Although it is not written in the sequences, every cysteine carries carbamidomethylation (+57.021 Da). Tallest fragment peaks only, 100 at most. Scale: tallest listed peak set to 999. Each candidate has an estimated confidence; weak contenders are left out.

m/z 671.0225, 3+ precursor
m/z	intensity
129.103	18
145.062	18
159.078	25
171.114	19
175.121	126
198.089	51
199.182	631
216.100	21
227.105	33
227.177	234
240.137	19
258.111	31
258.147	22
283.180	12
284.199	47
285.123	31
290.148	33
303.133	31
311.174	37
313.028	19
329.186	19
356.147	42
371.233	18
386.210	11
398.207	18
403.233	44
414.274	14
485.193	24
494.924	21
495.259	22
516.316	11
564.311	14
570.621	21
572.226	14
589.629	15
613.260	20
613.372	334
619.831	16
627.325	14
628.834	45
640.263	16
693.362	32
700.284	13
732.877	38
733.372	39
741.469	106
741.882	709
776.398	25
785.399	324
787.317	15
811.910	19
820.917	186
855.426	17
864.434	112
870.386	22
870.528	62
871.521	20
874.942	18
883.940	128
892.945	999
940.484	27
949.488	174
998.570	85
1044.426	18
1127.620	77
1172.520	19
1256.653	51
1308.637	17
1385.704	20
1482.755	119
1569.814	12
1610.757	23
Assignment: ILGSASPEEEQEKPILDR
Conf.: 99%
Modifications: none
Formula: C86H143N23O32
Calculated monoisotopic mass: 2010.0269 Da
Intensity explained: 91%
Protein: SUZ RNA-binding domain-containing (SZRD1, Q7Z422)
Residues: 102-119
Observed mass: 2010.046 Da
Marked peaks:
| m/z | ion |
|---|---|
| 892.945 | y16 2+ |
| 741.882 | y12 2+ |
| 199.182 | a2 |
| 613.372 | y5 |
| 785.399 | y13 2+ |
| 227.177 | b2 |
| 820.917 | y14 2+ |
| 949.488 | y17 2+ |
| 883.940 | y16-H2O 2+ |
| 175.121 | y1 |
| 1482.755 | y12 |
| 864.434 | y15 2+ |
| 741.469 | y6 |
| 998.570 | y8 |
| 1127.620 | y9 |
| 1256.653 | y10 |
| 198.089 | internal GSA-H2O |
| 284.199 | b3 |
| 628.834 | y10 2+ |
| 403.233 | y3 |
| 356.147 | internal PEE |
| 733.372 | y12-NH3 2+ |
| 732.877 | y12-H2O 2+ |
| 227.105 | internal PE |
| 290.148 | y2 |
| 693.362 | y11 2+ |
| 303.133 | internal GSAS |
| 258.111 | internal EQ |
| 940.484 | y17-H2O 2+ |
| 776.398 | y13-H2O 2+ |
| 159.078 | internal SA |
| 485.193 | internal PEEE |
| 258.147 | internal EK |
| 216.100 | internal GSA |
| 1385.704 | y11 |
| 811.910 | y14-H2O 2+ |
| 171.114 | internal LG |
| 329.186 | internal LGSA |
| 240.137 | internal EK-H2O |
| 371.233 | b4 |
| 145.062 | internal GS |
| 855.426 | y15-H2O 2+ |
| 619.831 | y10-H2O 2+ |
| 564.311 | y9 2+ |
| 386.210 | y3-NH3 |
| 516.316 | y4 |

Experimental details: organism=Homo sapiens. Enzymatic digestion was performed using trypsin. Ion dissociation was performed by HCD.